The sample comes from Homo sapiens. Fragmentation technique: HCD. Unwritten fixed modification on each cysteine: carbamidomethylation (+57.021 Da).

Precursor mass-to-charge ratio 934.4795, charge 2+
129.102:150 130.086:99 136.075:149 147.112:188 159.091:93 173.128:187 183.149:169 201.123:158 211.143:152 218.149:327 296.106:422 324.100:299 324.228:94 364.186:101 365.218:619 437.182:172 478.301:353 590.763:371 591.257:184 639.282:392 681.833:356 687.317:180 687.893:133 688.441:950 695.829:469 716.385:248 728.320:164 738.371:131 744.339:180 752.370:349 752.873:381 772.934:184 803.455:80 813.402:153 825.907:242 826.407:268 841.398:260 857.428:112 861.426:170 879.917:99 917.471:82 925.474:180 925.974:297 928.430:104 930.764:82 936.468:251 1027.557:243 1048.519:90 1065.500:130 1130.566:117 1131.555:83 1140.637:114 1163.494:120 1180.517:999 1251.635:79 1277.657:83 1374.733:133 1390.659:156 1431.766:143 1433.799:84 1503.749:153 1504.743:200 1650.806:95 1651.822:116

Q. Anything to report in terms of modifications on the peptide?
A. No, none.

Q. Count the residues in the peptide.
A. Peptide length = 16 residues.

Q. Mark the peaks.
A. 147.112 = y1 | 218.149 = y2 | 365.218 = y3 | 478.301 = y4 | 688.441 = y6 | 803.455 = y7 | 1027.557 = y9 | 1140.637 = y10 | 1374.733 = y12 | 1431.766 = y13 | 716.385 = y13++ | 772.934 = y14++ | 324.100 = b2 | 437.182 = b3 | 591.257 = b5 | 728.320 = b6 | 841.398 = b7 | 928.430 = b8 | 1065.500 = b9 | 1180.517 = b10 | 590.763 = b10++ | 639.282 = b11++ | 1390.659 = b12 | 695.829 = b12++ | 1503.749 = b13 | 752.370 = b13++ | 1650.806 = b14 | 825.907 = b14++ | 861.426 = b15++ | 129.102 = y1-H2O | 130.086 = y1-NH3 | 201.123 = y2-NH3 | 296.106 = a2 | 813.402 = a7 | 925.474 = precursor-H2O++ | 925.974 = precursor-NH3++ | 183.149 = internal PI-CO | 211.143 = internal PI | 324.228 = internal PIL | 687.317 = internal PHLSHD | 136.075 = immonium Y | 752.873 = b13++ 13C | 826.407 = b14++ 13C | 1504.743 = b13 13C | 1651.822 = b14 13C

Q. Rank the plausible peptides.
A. CYLGPHLSHDPILFAK
Est. probability: 99%